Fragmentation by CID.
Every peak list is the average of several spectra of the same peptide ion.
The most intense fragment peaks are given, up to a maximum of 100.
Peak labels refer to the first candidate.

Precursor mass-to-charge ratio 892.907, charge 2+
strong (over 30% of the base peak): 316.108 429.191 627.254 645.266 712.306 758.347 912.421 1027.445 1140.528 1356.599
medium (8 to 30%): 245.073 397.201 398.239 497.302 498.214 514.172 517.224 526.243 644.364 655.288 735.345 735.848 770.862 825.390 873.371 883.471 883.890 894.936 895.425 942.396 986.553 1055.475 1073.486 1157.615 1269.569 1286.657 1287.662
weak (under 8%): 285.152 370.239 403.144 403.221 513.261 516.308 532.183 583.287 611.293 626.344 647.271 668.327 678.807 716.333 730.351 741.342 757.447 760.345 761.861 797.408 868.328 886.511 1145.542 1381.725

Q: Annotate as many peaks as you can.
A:
397.20,y3 +SYK
526.24,y4 +E
655.29,y5 +E
712.31,y6 +G
825.39,y7 +L
912.42,y8 +S
1027.45,y9 +D
1140.53,y10 +L
1269.57,y11 +E
1356.60,y12 +S
678.81,y12^2+
735.35,y13^2+ +I
770.86,y14^2+ +A
245.07,b2 +DE
316.11,b3 +A
429.19,b4 +I
645.27,b6 +SE
758.35,b7 +L
873.37,b8 +D
1073.49,b10 +SL
761.86,y14-18^2+
498.21,b5-18
627.25,b6-18
942.40,b9-18
1055.48,b10-18
730.35,a7
883.89,p-18^2+
403.14,internal GEES
735.85,y13^2+ isotope

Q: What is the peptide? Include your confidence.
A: DEAISELDSLGEESYK [very high, 99%]

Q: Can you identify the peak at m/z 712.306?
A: Ion y6 is the peak at m/z 712.306: the last 6 residues (GEESYK), charge 1+.

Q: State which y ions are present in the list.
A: y3, y4, y5, y6, y7, y8, y9, y10, y11, y12, y13 and y14.

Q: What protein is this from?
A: 14-3-3-like protein (P29306), residues 17 to 32.

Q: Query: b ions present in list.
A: b2, b3, b4, b6, b7, b8 and b10.